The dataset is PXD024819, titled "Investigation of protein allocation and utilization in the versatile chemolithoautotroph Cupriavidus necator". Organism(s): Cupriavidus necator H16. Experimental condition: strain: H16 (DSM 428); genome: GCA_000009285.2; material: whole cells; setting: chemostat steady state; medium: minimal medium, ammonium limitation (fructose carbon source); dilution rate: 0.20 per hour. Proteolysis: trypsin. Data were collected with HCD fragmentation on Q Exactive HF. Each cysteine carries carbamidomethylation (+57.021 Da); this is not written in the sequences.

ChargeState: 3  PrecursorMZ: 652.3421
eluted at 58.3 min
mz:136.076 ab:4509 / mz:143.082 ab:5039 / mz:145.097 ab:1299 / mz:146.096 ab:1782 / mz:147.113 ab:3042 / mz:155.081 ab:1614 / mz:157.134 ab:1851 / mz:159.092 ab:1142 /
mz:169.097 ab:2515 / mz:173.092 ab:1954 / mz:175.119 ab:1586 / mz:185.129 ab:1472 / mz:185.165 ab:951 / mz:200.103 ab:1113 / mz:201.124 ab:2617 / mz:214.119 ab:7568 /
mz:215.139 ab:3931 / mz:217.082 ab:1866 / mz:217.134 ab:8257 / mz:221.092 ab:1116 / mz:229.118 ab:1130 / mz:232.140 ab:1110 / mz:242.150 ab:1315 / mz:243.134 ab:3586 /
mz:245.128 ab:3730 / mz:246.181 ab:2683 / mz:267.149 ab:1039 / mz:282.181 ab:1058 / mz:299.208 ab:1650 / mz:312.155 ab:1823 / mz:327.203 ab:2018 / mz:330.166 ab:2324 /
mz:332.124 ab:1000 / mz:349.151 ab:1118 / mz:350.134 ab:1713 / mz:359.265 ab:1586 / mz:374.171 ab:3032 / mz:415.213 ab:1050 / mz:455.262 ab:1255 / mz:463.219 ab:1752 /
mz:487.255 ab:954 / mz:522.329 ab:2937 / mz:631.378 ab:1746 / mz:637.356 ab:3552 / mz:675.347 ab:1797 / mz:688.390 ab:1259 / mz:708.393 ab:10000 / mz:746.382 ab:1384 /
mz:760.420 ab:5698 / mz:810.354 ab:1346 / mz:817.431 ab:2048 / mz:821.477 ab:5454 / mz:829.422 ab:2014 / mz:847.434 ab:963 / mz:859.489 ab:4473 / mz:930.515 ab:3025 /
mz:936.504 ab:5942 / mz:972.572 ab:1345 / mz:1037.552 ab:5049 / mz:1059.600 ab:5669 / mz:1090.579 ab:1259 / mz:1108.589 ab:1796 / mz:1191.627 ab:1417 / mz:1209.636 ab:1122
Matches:
1) AAALQGYATATDLADYLVK (high)
Precursor error: -0.1 ppm
Matched intensity: 58%
Protein match: Argininosuccinate lyase (argH, Q0K7M0)
Protein positions: 366-384
Taxon: Cupriavidus necator
Residues the ladder does not order: G6-Y7
Peaks accounted for: 136.076 = Imm-Y; 143.082 = b2; 145.097 = AT-CO internal; 147.113 = y1; 155.081 = AT-H2O internal; 157.134 = AL-CO internal; 173.092 = AT internal; 185.129 = AL internal; 201.124 = DL-CO internal; 214.119 = b3; 217.082 = TD internal; 221.092 = GY internal; 229.118 = DL internal; 242.150 = LQ internal; 246.181 = y2; 299.208 = a4; 327.203 = b4; 349.151 = QGY internal; 350.134 = ADY internal; 359.265 = y3; 455.262 = b5; 463.219 = LADY internal; 522.329 = y4; 637.356 = y5; 675.347 = b7; 708.393 = y6; 746.382 = b8; 821.477 = y7; 829.422 = b9-H2O; 847.434 = b9; 936.504 = y8; 1037.552 = y9; 1090.579 = y10-H2O; 1108.589 = y10; 1191.627 = y11-H2O; 1209.636 = y11
Further peaks fit a co-eluting peptide: LESLVEELITR [z=2] - 175.119 = y1; 243.134 = b2; 330.166 = b3; 631.378 = y5; 760.420 = y6; 859.489 = y7; 972.572 = y8; 1059.600 = y9